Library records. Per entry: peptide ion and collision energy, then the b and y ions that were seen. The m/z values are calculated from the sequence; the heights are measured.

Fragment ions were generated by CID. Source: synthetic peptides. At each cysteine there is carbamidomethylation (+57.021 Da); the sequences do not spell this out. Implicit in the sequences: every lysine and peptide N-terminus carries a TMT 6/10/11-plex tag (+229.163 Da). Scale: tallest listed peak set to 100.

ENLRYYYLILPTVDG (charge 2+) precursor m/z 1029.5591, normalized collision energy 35
488.235 20 y5, 601.319 10 y6, 616.319 9 b7^2,
672.861 40 b8^2, 729.403 73 b9^2, 742.441 3 b4,
785.945 100 b10^2, 834.472 8 b11^2, 884.995 26 b12^2,
905.504 1 b5, 934.530 11 b13^2, 990.551 1 y9,
992.043 93 b14^2, 1068.568 4 b6, 1231.631 6 b7,
1316.677 2 y11, 1344.715 12 b8, 1457.799 36 b9,
1472.778 1 y12, 1570.883 62 b10, 1699.905 1 y14

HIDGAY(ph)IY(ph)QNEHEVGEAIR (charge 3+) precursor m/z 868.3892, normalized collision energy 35
288.203 2 y2, 326.684 3 b4^2, 359.240 10 y3,
362.203 1 b5^2, 367.229 11 b1, 455.741 11 y8^2,
480.313 10 b2, 483.718 11 b6^2, 488.283 7 y4,
520.262 3 y9^2, 540.260 2 b7^2, 545.304 23 y5,
577.283 7 y10^2, 595.340 57 b3, 641.313 7 y11^2,
644.373 26 y6, 652.362 4 b4, 661.775 5 b8^2,
723.399 14 b5, 725.804 8 b9^2, 762.828 8 y12^2,
773.415 26 y7, 782.825 17 b10^2, 819.370 55 y13^2,
847.347 100 b11^2, 910.474 18 y8, 915.876 7 b12^2,
940.884 11 y14^2, 966.428 15 b6, 976.403 5 y15^2,
980.397 19 b13^2, 1004.914 73 y16^2, 1029.932 22 b14^2,
1039.517 8 y9, 1058.442 5 b15^2, 1062.427 13 y17^2,
1079.512 10 b7, 1118.969 6 y18^2, 1122.964 15 b16^2,
1153.560 9 y10, 1158.482 10 b17^2, 1215.024 20 b18^2,
1281.618 3 y11, 1322.542 3 b8, 1450.601 4 b9,
1524.648 2 y12, 1564.644 3 b10, 1693.686 2 b11

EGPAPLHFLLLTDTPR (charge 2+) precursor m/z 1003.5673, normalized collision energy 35
359.213 27 b1, 373.219 41 y3, 416.234 23 b2,
488.246 5 y4, 513.287 9 b3, 539.798 27 b8^2,
584.324 73 b4, 589.294 14 y5, 596.340 27 b9^2,
606.840 5 y10^2, 652.882 23 b10^2, 681.377 5 b5,
702.378 23 y6, 709.424 9 b11^2, 711.909 9 y12^2,
794.461 36 b6, 795.954 18 y14^2, 815.462 32 y7,
817.461 18 b13^2, 824.464 45 y15^2, 867.985 9 b14^2,
916.511 9 b15^2, 928.546 36 y8, 931.520 36 b7,
1075.615 45 y9, 1078.588 23 b8, 1191.672 23 b9,
1212.674 41 y10, 1304.756 27 b10, 1325.758 5 y11,
1417.840 23 b11, 1422.810 100 y12, 1493.848 5 y13,
1518.888 9 b12, 1590.900 23 y14, 1633.915 86 b13,
1647.922 45 y15, 1832.016 5 b15

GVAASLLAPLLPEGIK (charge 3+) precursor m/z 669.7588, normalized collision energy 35
376.276 11 y1, 386.742 20 y5^2, 443.284 2 y6^2,
457.297 7 b3, 489.360 4 y2, 546.381 6 y3,
548.352 26 y8^2, 583.871 5 y9^2, 728.450 6 b6,
772.477 100 y5, 841.534 5 b7, 885.561 4 y6,
912.572 38 b8, 1095.698 10 y8, 1122.708 2 b10,
1235.792 9 b11

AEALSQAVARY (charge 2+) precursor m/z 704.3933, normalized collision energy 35
301.207 17 b1, 338.182 2 y2, 409.219 5 y3,
430.250 39 b2, 501.287 34 b3, 508.288 5 y4,
579.325 10 y5, 613.856 44 b10^2, 614.371 100 b4,
794.416 27 y7, 829.462 12 b6, 900.499 37 b7,
907.500 17 y8, 978.537 39 y9, 999.567 29 b8,
1070.604 15 b9, 1107.579 22 y10

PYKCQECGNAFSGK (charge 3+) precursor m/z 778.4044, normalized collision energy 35
376.276 7 y1, 424.276 9 b3^2, 433.297 20 y2,
490.286 10 b2, 504.291 7 b4^2, 520.329 55 y3,
568.320 21 b5^2, 632.842 38 b6^2, 663.819 3 y10^2,
667.398 68 y4, 712.857 25 b7^2, 738.435 33 y5,
741.368 26 b8^2, 743.834 3 y11^2, 798.389 99 b9^2,
833.908 100 b10^2, 847.544 6 b3, 852.478 13 y6,
907.442 48 b11^2, 909.499 20 y7, 922.463 10 y12^2,
950.958 23 b12^2, 979.469 8 b13^2, 1003.995 5 y13^2,
1007.575 4 b4, 1069.530 24 y8, 1135.633 4 b5,
1198.572 7 y9, 1264.676 5 b6, 1326.631 1 y10,
1481.728 2 b8, 1486.662 5 y11, 1595.771 1 b9

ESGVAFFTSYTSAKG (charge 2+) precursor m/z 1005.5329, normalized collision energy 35
433.297 18 y2, 446.245 9 b2, 503.266 18 b3,
504.334 9 y3, 591.366 27 y4, 602.335 36 b4,
673.372 36 b5, 692.414 18 y5, 704.869 18 y11^2,
782.914 9 y13^2, 820.440 55 b6, 855.477 36 y6,
942.509 45 y7, 967.509 100 b7, 1043.557 45 y8,
1068.556 18 b8, 1190.625 36 y9, 1337.694 36 y10,
1408.731 36 y11, 1419.699 9 b11, 1564.821 9 y13,
1651.853 9 y14

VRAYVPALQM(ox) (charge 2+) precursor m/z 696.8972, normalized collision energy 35
294.112 3 y2, 329.239 1 b1, 407.196 4 y3,
409.758 6 b5^2, 458.284 3 b6^2, 485.340 2 b2,
493.803 7 b7^2, 550.345 18 b8^2, 556.377 1 b3,
575.286 36 y5, 614.374 100 b9^2, 674.354 3 y6,
719.440 5 b4, 818.509 55 b5, 915.561 1 b6,
986.598 15 b7, 1064.556 1 y9, 1099.682 29 b8,
1227.741 10 b9

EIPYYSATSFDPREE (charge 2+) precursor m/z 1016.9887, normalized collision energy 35
359.213 5 b1, 472.297 9 b2, 530.257 100 y4,
732.413 2 b4, 878.941 2 b13^2, 879.384 4 y7,
895.476 5 b5, 943.462 5 b14^2, 982.508 2 b6,
1053.545 2 b7, 1138.501 2 y10, 1154.593 3 b8,
1241.625 1 b9, 1503.720 78 b11, 1561.681 8 y13

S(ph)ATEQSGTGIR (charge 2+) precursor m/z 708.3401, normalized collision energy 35
288.203 4 y2, 345.224 11 y3, 397.169 49 b1,
446.272 10 y4, 468.206 7 b2, 503.294 31 y5,
569.253 4 b3, 590.326 52 y6, 698.296 22 b4,
718.384 81 y7, 826.355 25 b5, 847.427 46 y8,
913.387 4 b6, 948.474 48 y9, 970.408 3 b7,
1019.512 100 y10, 1071.456 4 b8, 1128.477 7 b9,
1241.561 20 b10